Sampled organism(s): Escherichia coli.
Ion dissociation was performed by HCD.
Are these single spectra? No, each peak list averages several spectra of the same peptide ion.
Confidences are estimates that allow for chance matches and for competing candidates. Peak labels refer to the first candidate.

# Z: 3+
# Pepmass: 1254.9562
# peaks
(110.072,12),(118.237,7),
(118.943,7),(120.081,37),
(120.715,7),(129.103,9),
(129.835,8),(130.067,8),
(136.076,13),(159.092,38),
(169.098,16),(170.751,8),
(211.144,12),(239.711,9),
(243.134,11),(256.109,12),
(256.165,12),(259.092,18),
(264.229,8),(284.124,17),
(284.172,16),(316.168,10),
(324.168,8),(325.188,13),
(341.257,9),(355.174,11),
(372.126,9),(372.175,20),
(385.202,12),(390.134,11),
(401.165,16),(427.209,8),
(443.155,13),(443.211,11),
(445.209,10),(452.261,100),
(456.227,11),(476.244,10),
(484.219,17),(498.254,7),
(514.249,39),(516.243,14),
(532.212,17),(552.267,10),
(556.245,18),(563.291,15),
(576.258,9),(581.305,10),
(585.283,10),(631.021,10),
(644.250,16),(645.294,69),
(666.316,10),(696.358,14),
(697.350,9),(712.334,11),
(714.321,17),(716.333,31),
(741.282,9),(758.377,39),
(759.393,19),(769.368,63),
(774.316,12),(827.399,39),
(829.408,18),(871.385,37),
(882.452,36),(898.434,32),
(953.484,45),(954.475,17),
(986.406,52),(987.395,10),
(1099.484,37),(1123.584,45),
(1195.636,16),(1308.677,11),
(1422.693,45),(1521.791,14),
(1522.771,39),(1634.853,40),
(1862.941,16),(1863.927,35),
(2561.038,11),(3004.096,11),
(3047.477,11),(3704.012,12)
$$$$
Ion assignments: 284.172 -> y2 +HK, 452.261 -> y4 +PA, 581.305 -> y5 +E, 712.334 -> y6 +M, 769.368 -> y7 +G, 882.452 -> y8 +L, 953.484 -> y9 +A, 1123.584 -> y11 +GL, 1308.677 -> y13 +NA, 1422.693 -> y14 +N, 1521.791 -> y15 +V, 1634.853 -> y16 +L, 1862.941 -> y18 +DI, 256.165 -> b3 +AAI, 385.202 -> b4 +E, 514.249 -> b5 +E, 645.294 -> b6 +M, 758.377 -> b7 +L, 829.408 -> b8 +A, 129.103 -> y1-H2O, 563.291 -> y5-H2O, 898.434 -> b9-H2O, 169.098 -> int(PA), 211.144 -> int(LP), 243.134 -> int(IE), 259.092 -> int(EE), 316.168 -> int(MLA), 372.126 -> int(EEM-H2O), 372.175 -> int(IEE), 390.134 -> int(EEM), 443.211 -> int(AIEE), 445.209 -> int(EMLA), 484.219 -> int(PAEW), 644.250 -> int(PAEWC(cam)), 110.072 -> H immonium, 159.092 -> W immonium, 954.475 -> y9 isotope
First choice: AAIEEMLASLPAEWC(cam)N(deam)IDILVNNAGLALGMEPAHK (0.95)
Chemical formula: C165H264N42O52S3
Share of listed intensity explained: 55%
Cleavages seen: 19 of 34
Protein: NADP-dependent 3-hydroxy acid dehydrogenase YdfG (ydfG, P39831)
Organism: Escherichia coli
Residues whose order the peaks leave open: A1-I3, S9-I17, D18-I19, N23-A24, G25-L26, P32-A33, H34-K35